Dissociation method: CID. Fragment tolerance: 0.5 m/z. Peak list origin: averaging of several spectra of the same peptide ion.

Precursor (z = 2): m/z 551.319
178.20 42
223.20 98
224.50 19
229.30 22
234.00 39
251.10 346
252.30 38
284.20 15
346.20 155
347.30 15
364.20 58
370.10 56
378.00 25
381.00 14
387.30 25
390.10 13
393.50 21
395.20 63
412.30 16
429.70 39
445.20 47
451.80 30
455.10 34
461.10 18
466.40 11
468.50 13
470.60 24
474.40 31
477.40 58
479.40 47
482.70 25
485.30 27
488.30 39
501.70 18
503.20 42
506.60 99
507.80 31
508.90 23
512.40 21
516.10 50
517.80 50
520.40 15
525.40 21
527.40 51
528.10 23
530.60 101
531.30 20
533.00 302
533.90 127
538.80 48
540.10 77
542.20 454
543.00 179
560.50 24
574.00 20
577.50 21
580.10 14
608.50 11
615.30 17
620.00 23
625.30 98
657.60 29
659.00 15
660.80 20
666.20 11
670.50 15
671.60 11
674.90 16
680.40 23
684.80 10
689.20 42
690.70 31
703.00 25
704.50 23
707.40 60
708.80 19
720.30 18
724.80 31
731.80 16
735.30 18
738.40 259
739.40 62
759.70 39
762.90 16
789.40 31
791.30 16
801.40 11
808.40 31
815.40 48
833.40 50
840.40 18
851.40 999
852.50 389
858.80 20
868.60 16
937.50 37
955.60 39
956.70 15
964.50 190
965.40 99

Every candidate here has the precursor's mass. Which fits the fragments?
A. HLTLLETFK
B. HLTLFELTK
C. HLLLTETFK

Chosen: C (HLLLTETFK).

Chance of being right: 0.99
Assigned peaks: 851.40: y7, 542.20: prec-18^2, 852.50: y7 M+1, 251.10: b2, 738.40: y6, 964.50: y8, 346.20: b3-18, 965.40: y8 M+1, 625.30: y5, 223.20: a2, 395.20: y3, 739.40: y6 M+1, 707.40: b6, 364.20: b3, 477.40: b4, 833.40: y7-18, 955.60: b8, 937.50: b8-18, 808.40: b7, 956.70: b8 M+1